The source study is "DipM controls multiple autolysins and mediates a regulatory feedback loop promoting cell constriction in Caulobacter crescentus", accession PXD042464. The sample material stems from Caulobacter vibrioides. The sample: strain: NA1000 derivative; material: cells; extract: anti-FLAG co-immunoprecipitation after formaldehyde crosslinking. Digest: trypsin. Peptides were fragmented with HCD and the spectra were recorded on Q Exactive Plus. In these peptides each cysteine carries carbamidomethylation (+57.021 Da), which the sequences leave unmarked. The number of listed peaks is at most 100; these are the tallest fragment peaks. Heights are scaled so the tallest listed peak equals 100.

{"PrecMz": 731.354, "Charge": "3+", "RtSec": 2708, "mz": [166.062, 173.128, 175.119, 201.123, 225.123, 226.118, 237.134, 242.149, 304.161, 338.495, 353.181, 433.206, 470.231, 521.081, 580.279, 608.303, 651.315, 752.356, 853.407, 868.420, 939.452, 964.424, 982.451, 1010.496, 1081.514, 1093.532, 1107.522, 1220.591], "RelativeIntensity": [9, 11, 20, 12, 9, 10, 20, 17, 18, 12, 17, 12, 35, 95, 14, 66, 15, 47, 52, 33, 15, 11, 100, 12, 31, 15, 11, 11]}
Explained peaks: 982.451 y8, 608.303 b5, 853.407 y7, 752.356 y6, 470.231 b8^2, 868.420 b7, 1081.514 y9, 175.119 y1, 237.134 b2, 304.161 y2, 353.181 b6^2, 1093.532 b10-H2O, 939.452 b8, 651.315 y5, 580.279 y4, 1010.496 b9, 433.206 y3, 201.123 int TV, 964.424 y8-H2O, 173.128 int TV-CO
Match: VHEELPYAATVETTAFEER (0.99)
Modifications: none
Formula: C97H146N24O34
Theoretical neutral mass: 2191.0433 Da
Matched intensity: 76%
Backbone bonds with an ion: 15 of 18
Source protein: GTPase Era (era, B8H630)
Position in protein: 221-239